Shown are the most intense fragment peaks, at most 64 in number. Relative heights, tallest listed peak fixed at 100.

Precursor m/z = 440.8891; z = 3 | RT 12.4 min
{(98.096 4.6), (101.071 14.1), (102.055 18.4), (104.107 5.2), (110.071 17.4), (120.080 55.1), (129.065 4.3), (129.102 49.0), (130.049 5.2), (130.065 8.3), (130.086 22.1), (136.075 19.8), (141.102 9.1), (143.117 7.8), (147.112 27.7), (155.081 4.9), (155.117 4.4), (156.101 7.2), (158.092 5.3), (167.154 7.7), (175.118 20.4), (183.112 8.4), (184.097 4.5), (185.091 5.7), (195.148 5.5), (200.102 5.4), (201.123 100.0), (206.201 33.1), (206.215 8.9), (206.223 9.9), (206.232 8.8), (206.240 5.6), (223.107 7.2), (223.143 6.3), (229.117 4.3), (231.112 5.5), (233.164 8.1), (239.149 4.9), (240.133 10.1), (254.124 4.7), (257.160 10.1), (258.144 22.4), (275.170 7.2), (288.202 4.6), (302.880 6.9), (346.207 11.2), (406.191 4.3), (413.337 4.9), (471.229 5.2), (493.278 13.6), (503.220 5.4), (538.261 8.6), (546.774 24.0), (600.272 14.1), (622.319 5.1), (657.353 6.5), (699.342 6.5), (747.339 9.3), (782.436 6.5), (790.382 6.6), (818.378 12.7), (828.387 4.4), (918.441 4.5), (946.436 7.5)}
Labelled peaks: {"147.112": "y1 +K", "275.170": "y2 +Q", "346.207": "y3 +A", "493.278": "y4 +F", "622.319": "y5 +E", "546.774": "y9^2+", "229.117": "b2 +DL", "699.342": "b6", "828.387": "b7 +E", "129.102": "y1-18", "130.086": "y1-17", "257.160": "y2-18", "258.144": "y2-17", "538.261": "y9-17^2+", "201.123": "a2", "200.102": "int(AQ)", "471.229": "int(NRAE)", "101.071": "imm Q", "102.055": "imm E", "120.080": "imm F"}
Proposed peptide: DLNRAEEFAQK [0.99]
Mods: none; Theoretical neutral mass: 1319.6470 Da; Explained intensity: 53%; Bond coverage: 6 of 10; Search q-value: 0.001; From protein: Trans-1,2-dihydrobenzene-1,2-diol dehydrogenase (Dhdh, Q9DBB8); Organism: Mus musculus; Observed mass: 1319.645 Da; Stretches of unproven order: D1-L2, N3-E6

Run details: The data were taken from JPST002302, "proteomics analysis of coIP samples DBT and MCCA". The analysed material came from Mus musculus. The sample: genotype: wild type; treatment: anti-MCCA antibody pull-down. The enzyme used for digestion was trypsin. Spectra were recorded on Q Exactive using HCD fragmentation.